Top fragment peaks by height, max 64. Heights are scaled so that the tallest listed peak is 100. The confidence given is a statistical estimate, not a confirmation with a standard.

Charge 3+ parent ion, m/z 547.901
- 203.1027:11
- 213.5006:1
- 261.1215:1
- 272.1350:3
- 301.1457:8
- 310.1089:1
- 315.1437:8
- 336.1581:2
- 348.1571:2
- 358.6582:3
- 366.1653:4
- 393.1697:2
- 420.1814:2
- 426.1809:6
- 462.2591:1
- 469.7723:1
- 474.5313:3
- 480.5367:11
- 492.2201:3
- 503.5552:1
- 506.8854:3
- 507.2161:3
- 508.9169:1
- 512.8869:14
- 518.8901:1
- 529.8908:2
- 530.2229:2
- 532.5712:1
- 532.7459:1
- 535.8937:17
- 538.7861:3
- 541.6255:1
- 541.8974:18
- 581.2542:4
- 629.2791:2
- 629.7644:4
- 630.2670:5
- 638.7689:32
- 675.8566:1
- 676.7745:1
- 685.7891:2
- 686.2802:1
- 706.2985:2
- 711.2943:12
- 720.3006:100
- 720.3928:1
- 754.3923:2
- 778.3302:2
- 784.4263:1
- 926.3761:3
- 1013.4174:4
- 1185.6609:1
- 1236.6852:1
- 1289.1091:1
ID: RDYGHSSSRDDYPS
How sure: high, 99%
Also possible: n/a
Modified residues: none; Molecular formula: C67H96N22O27; Theoretical neutral mass: 1640.6815 Da; Backbone bonds with an ion: 8 of 13; Stretches of unproven order: R1-D2, Y3-G4, S8-D10, P13-S14
What each peak is: 203.1027 y2 | 366.1653 y3 | 420.1814 y7^2 | 926.3761 y8 | 1013.4174 y9 | 507.2161 y9^2 | 685.7891 y12^2 | 272.1350 b2 | 492.2201 b4 | 629.2791 b5 | 315.1437 b5^2 | 358.6582 b6^2 | 581.2542 b10^2 | 638.7689 b11^2 | 720.3006 b12^2 | 348.1571 y3-H2O | 676.7745 y12-H2O^2 | 393.1697 b7-H2O^2 | 629.7644 b11-H2O^2 | 711.2943 b12-H2O^2 | 541.8974 precursor-H2O^3 | 261.1215 int(YP) | 630.2670 b11-H2O^2 isotope

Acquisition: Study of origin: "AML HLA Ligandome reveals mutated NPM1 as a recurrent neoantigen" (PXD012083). This one is from Homo sapiens. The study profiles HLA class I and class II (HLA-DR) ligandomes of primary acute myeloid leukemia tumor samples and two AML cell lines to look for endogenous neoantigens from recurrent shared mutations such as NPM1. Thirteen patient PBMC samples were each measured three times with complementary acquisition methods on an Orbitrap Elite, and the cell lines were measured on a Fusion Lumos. Sample conditions: material: peripheral blood mononuclear cells; clinical group: acute myeloid leukemia; extract: HLA-bound peptides (immunoprecipitation). Protease treatment was omitted before the peptides were measured. Fragmentation: CID.